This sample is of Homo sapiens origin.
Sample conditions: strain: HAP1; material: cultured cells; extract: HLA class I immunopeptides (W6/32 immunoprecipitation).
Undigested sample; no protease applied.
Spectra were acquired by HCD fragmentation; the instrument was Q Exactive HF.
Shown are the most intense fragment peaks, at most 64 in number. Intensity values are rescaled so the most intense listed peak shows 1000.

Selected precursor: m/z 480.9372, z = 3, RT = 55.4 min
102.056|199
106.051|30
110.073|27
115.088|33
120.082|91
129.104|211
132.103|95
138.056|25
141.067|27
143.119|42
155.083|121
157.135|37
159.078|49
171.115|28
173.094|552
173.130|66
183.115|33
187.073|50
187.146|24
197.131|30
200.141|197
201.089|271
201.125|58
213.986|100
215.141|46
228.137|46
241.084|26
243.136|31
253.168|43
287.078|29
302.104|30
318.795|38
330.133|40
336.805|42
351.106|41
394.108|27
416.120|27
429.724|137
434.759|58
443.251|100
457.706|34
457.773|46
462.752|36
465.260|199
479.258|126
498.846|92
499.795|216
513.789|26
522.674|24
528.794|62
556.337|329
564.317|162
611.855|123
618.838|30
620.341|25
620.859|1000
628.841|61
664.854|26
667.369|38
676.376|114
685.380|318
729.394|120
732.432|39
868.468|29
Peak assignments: {"132.103": "y1+ +L", "729.394": "y6+", "443.251": "y7++ +R", "499.795": "y8++ +I", "556.337": "y9++ +L", "620.859": "y10++ +E", "685.380": "y11++ +E", "201.089": "b2+ +AE", "330.133": "b3+ +E", "215.141": "y2-H2O+", "868.468": "y7-NH3+", "611.855": "y10-H2O++", "676.376": "y11-H2O++", "173.094": "a2+", "243.136": "internal EL", "102.056": "immonium E"}
Best hit: AEELIRPERNTL - 99%
Modifications: none; Molecular formula: C61H105N19O21; Theoretical neutral mass: 1439.7732 Da; Mass error: +11.5 ppm; Intensity explained: 56%; Bonds covered: 7 of 11; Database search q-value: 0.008; Protein match: DNA replication licensing factor MCM6 (MCM6, Q14566); Position in protein: 50-61